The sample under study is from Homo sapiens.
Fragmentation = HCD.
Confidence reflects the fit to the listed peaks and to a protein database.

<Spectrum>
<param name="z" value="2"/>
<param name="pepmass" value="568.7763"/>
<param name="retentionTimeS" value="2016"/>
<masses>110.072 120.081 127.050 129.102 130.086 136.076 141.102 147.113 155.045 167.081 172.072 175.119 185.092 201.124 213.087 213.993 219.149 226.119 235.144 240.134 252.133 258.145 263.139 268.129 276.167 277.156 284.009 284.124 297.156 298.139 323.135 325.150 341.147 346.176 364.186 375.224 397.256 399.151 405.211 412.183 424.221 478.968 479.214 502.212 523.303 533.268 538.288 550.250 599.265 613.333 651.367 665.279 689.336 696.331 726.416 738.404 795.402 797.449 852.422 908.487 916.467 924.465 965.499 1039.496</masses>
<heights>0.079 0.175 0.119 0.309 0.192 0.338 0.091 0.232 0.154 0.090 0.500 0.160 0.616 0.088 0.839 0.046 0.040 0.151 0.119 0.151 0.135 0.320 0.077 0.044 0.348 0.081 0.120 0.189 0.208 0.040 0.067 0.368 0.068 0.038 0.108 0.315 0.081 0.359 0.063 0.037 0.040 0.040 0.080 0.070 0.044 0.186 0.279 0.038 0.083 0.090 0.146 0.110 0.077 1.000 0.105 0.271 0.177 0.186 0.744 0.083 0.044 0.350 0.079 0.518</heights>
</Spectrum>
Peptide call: PDADSLYVEK (0.99)
Molecular formula: C50H77N11O19 | Precursor error: -1.5 ppm | Backbone bonds with an ion: 8 of 9 | Species: Homo sapiens | Measured neutral mass: 1135.538 Da | Residues the ladder does not order: V8-E9
Peak labels:
147.113 y1
375.224 y3
538.288 y4
651.367 y5
738.404 y6
924.465 y8
1039.496 y9
213.087 b2
284.124 b3
399.151 b4
599.265 b6
129.102 y1-H2O
130.086 y1-NH3
258.145 y2-H2O
185.092 a2
201.124 int(SL)
235.144 int(YV-CO)
263.139 int(YV)
277.156 int(LY)
346.176 int(SLY-H2O)
364.186 int(SLY)
479.214 int(DSLY)
136.076 Imm-Y